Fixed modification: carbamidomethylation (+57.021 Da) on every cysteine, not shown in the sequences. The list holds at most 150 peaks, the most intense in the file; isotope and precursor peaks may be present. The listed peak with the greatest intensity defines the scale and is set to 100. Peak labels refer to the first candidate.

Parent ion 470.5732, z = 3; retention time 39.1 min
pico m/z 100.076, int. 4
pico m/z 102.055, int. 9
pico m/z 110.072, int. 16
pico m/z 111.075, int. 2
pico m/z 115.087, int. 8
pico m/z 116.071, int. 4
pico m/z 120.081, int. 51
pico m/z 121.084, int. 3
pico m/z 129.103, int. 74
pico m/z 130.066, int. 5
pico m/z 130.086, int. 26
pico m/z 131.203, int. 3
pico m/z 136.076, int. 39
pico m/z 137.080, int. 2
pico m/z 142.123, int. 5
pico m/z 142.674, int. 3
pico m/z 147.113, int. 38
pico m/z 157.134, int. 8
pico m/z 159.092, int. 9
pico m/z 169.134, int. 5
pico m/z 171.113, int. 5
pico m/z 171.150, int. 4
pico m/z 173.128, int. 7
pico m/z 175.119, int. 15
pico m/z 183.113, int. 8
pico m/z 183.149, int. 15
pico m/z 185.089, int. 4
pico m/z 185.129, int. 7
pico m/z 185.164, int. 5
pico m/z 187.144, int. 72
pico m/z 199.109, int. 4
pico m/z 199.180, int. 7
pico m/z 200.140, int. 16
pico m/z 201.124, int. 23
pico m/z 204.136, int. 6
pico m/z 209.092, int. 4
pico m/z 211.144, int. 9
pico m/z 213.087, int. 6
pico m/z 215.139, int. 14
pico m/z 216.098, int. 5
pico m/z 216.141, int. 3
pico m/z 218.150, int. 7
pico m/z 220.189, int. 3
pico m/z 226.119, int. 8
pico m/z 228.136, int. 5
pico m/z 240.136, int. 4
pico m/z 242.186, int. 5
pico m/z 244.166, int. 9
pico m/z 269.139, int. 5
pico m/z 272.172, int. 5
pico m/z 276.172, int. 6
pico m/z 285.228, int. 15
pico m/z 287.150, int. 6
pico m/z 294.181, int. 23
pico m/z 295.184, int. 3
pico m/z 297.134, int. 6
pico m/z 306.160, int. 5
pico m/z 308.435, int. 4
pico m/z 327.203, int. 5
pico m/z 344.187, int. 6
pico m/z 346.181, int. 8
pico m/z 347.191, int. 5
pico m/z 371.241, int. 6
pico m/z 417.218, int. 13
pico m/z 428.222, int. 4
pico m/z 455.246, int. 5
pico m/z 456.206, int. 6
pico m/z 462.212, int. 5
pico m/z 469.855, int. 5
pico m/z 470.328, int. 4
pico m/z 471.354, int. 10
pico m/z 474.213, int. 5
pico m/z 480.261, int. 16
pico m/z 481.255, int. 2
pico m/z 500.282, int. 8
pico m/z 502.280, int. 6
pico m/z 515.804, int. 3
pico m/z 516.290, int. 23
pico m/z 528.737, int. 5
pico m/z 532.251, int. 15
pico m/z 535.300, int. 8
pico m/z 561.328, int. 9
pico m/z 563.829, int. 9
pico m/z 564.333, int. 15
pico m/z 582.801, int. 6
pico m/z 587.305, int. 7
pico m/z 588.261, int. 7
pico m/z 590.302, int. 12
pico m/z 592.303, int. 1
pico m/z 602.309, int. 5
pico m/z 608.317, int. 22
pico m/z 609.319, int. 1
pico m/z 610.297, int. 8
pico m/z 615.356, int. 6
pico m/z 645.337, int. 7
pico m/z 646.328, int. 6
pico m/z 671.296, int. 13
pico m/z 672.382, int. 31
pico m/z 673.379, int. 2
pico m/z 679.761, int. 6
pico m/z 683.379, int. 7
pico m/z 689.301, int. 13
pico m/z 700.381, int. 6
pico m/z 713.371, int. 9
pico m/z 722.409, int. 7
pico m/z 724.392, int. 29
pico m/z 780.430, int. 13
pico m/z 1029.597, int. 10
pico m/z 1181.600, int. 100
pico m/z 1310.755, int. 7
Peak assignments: 147.113 y1+ +K, 294.181 y2+ +F, 480.261 y3+ +W, 608.317 y4+ +Q, 216.098 b2+ +TN, 344.187 b3+ +K, 588.261 b5+ +ED, 689.301 b6+ +T, 129.103 y1-H2O+, 130.086 y1-NH3+, 276.172 y2-H2O+, 646.328 y10-NH3++, 456.206 b4-NH3+, 671.296 b6-H2O+, 462.212 QWF internal, 102.055 imm(E), 120.081 imm(F), 159.092 imm(W), 121.084 imm(F) iso1, 295.184 y2+ iso1, 609.319 y4+ iso1
Peptide call: TNKEDTIQWFK
P(correct): 99%
Formula: C64H96N16O20; Monoisotopic mass: 1408.6987 Da; Matched intensity: 28%; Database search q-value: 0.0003; Neutral mass: 1408.698 Da

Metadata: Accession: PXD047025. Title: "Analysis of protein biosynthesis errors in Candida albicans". Sample origin: Candida albicans. Sample conditions: strain: T0; genotype: wild type; material: cells; medium: YPD; time: exponential phase (OD 1.0-1.5). Enzyme: trypsin. Note that the instrument was Q Exactive.